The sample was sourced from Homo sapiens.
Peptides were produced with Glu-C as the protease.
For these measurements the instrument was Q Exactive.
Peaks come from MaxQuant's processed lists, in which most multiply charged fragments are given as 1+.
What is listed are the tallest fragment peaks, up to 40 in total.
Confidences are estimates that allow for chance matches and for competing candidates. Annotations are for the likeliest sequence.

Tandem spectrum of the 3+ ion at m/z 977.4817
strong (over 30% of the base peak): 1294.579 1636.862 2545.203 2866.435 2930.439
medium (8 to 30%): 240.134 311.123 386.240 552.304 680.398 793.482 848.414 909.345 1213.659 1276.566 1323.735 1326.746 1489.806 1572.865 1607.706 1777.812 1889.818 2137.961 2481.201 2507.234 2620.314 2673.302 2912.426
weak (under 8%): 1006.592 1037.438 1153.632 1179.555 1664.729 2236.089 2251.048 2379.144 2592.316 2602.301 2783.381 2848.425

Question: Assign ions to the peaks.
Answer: {"parent": 2930.44, "b11": 1294.58, "y14": 1636.86, "y22": 2545.20, "b2-18": 240.13, "y14-64": 1572.87, "b23": 2620.31, "y2": 311.12, "b22": 2507.23, "b3": 386.24, "y22-64": 2481.20, "y4": 552.30, "b16": 1777.81, "y23": 2673.30, "b14": 1607.71, "y11": 1323.74, "b7": 848.41, "y6": 793.48, "y5": 680.40, "b11-18": 1276.57, "b19": 2137.96, "b20": 2251.05, "b24": 2783.38, "y9": 1153.63, "y8": 1006.59, "b10": 1179.56, "b15": 1664.73, "b23-18": 2602.30, "a23": 2592.32, "b21": 2379.14}

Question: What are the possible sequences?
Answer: {"KEKPSYDTETDPSEGLM(+15.99)NVLKKIYE": 0.99}